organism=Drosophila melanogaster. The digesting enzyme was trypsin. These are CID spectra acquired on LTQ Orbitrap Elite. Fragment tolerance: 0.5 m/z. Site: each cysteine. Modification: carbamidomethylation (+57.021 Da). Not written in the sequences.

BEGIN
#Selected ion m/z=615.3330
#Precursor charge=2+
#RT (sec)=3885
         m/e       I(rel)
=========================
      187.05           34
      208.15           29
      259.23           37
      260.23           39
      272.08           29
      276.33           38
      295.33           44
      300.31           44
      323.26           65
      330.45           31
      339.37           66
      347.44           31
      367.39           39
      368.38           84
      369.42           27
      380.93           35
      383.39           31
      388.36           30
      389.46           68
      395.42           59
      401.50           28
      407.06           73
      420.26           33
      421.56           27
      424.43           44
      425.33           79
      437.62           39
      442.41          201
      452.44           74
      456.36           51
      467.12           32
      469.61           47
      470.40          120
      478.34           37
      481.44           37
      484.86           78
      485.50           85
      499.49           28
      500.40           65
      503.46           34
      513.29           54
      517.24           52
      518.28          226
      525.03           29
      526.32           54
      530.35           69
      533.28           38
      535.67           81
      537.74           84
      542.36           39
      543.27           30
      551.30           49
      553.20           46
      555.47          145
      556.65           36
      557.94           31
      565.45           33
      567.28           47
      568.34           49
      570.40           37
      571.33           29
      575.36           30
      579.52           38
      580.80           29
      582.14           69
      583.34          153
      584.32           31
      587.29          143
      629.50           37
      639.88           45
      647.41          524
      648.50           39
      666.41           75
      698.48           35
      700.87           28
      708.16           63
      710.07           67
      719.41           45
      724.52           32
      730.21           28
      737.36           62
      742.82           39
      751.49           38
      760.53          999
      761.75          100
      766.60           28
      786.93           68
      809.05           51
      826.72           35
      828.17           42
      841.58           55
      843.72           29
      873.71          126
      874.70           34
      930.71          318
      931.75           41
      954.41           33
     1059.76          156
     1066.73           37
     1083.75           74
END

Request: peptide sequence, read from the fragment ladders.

The precursor is at m/z 615.3330, its charge is 2+, and its neutral mass is 1228.651 Da.

y series from the C-terminal end, starting value H2O + H+ (19.018):
y2 276.33: +257.31 = perhaps A + W, or C(+57.02) + P, or E + K/Q, or R + T (order unknown)
y3 389.46: +113.13 = L/I
y4 518.28: +128.82 = E
y5 647.41: +129.13 = E
y6 760.53: +113.12 = L/I
y7 873.71: +113.18 = L/I
y8 930.71: +57.00 = G
y9 1059.76: +129.05 = E
Going from the last y ion to the whole peptide (MH+): 169.90 = perhaps A + V, or G + L/I (order unknown)

b series, read from the N-terminus, beginning at a proton (1.007):
b(n) 300.31: +299.30 = perhaps L/I + W (order unknown)
b(n) 470.40: +170.09 = perhaps A + V, or G + L/I (order unknown)
b(n) 583.34: +112.94 = L/I
b(n) 841.58: +258.24 = perhaps E + E
b(n) 1083.75: +242.17 = perhaps E + L/I, or K/Q + N (order unknown)
Remaining mass between the last b ion and MH+ - H2O: 127.90 = K/Q

From b 1083.75, y 276.33 and the neutral mass: 129.41 = E

These steps get as far as <gap 169.90>EGLLEELE(K/Q), leaving the gaps open. Leu and Ile weigh the same, so both are written L.

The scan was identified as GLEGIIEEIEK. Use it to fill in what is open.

GL weighs 170.106, for the gap of 169.90.
Whole peptide: calculated 1228.655 Da, measured 1228.651.

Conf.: 99%
Matched peaks: 276.33 = y2; 300.31 = b3; 339.37 = b4-H2O; 389.46 = y3; 442.41 = a5; 452.44 = b5-H2O; 470.40 = b5; 518.28 = y4; 555.47 = a6; 565.45 = b6-H2O; 583.34 = b6; 584.32 = b6+i; 587.29 = y10^2; 629.50 = y5-H2O; 647.41 = y5; 648.50 = y5+i; 760.53 = y6; 841.58 = b8; 873.71 = y7; 874.70 = y7+i; 930.71 = y8; 931.75 = y8+i; 1059.76 = y9; 1083.75 = b10